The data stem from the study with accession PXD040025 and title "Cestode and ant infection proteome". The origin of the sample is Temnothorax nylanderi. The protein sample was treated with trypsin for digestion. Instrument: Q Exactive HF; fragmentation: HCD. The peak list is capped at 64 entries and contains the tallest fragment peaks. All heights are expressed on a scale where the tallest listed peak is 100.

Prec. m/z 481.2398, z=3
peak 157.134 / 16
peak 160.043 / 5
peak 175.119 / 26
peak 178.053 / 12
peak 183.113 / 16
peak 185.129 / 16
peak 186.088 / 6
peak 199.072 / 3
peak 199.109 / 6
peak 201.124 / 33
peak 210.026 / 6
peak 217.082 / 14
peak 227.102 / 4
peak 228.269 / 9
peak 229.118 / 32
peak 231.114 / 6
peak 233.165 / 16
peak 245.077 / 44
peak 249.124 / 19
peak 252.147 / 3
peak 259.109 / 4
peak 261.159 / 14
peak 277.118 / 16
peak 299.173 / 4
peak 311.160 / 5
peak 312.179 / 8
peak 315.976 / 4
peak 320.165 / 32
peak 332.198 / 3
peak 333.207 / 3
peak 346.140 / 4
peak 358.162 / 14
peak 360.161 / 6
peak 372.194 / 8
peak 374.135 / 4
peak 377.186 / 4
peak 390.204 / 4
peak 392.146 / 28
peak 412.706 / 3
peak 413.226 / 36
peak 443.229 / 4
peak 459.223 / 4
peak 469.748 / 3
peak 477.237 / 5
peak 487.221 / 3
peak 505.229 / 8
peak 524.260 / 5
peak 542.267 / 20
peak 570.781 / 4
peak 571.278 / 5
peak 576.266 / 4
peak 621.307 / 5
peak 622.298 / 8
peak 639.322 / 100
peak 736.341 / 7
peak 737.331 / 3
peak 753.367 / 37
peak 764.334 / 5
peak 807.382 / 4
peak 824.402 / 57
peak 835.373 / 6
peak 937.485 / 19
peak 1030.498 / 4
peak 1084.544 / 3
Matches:
1) LDEFLANPETHR: 99%
Mods: none
Molecular formula: C63H96N18O21
Calculated mass: 1440.6997 Da
Share of listed intensity explained: 85%
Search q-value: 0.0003
Source protein: Aminopeptidase N (DBV15_03903, A0A4S2KPJ3)
Stretches of unproven order: L1-D2
Fragment assignments: 157.134 is int. LA-CO, 175.119 is y1, 185.129 is int. LA, 186.088 is int. AN, 199.109 is int. PE-CO, 201.124 is a2, 217.082 is int. DE-CO, 227.102 is int. PE, 229.118 is b2, 233.165 is int. FL-CO, 245.077 is int. DE, 249.124 is int. EF-CO, 259.109 is int. EF-H2O, 261.159 is int. FL, 277.118 is int. EF, 299.173 is int. LAN, 311.160 is y5-H2O²⁺, 312.179 is y2, 320.165 is y5²⁺, 332.198 is int. FLA, 358.162 is b3, 372.194 is int. EFL-H2O, 374.135 is int. DEF-H2O, 377.186 is y6²⁺, 390.204 is int. EFL, 392.146 is int. DEF, 412.706 is y7²⁺, 413.226 is y3, 477.237 is a4, 487.221 is b4-H2O, 505.229 is b4, 524.260 is y4-H2O, 542.267 is y4, 621.307 is y5-H2O, 622.298 is y5-NH3, 639.322 is y5, 736.341 is y6-NH3, 753.367 is y6, 807.382 is y7-NH3, 824.402 is y7, 937.485 is y8